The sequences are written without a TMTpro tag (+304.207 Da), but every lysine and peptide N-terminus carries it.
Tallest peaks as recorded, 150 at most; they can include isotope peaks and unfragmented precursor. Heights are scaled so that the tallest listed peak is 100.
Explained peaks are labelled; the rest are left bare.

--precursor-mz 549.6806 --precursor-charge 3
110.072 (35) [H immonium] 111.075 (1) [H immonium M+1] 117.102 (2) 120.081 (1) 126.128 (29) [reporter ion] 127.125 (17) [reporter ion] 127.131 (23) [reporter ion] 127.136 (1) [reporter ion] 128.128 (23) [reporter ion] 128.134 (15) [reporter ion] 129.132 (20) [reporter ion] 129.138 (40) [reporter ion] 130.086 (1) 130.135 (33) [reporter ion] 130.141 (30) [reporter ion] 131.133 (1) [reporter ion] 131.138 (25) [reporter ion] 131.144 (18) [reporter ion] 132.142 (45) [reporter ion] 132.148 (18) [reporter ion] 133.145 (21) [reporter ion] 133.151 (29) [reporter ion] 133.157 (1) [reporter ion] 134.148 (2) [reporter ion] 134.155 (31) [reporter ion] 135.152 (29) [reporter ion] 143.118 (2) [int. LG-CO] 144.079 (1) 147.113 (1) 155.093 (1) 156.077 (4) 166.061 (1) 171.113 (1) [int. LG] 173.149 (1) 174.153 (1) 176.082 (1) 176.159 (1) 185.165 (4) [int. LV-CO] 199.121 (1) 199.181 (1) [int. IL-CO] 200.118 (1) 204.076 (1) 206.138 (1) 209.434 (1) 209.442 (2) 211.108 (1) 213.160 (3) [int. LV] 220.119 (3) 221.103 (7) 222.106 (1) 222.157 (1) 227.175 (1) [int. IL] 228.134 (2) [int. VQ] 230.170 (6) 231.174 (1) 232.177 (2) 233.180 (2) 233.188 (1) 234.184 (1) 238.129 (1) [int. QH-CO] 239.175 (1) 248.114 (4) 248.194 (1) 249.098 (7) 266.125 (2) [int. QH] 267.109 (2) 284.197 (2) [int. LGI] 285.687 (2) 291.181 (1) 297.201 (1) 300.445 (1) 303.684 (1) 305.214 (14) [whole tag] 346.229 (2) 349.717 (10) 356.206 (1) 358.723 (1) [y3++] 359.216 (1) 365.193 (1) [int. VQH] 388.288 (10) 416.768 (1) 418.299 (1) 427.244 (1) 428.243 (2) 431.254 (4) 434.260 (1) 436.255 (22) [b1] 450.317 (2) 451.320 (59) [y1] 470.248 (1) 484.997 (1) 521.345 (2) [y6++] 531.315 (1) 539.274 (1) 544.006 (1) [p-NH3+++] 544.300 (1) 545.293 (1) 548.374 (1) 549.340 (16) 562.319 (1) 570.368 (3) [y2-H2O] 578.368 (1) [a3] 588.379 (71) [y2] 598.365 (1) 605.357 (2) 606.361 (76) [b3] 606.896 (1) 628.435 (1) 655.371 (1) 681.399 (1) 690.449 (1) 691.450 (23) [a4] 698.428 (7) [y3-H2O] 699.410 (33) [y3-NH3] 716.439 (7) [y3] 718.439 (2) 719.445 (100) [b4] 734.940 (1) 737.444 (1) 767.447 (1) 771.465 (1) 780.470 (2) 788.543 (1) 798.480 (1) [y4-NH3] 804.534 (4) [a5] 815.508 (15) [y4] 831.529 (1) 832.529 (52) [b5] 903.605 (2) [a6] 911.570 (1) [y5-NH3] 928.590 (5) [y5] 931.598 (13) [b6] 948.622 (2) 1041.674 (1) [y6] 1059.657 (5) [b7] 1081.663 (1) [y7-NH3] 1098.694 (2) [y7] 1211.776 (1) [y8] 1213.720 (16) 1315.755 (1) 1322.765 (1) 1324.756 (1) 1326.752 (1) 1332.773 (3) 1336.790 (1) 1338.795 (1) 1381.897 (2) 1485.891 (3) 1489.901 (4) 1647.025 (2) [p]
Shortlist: {"MLGILVQHK": 0.99}
Modified residues: only the fixed ones
Chemical formula: C63[13C]14H133N15[15N]4O17S
Cleavages seen: 8 of 8
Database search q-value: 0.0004
Taxon: Homo sapiens
Neutral mass: 1646.020 Da
Order not fixed by the main ion series: none

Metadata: Sample origin: Homo sapiens. Peptides were generated by digestion with trypsin. The mass spectrometer was Q Exactive HF-X. Fragments with a clear isotope pattern were recalculated as singly charged ions.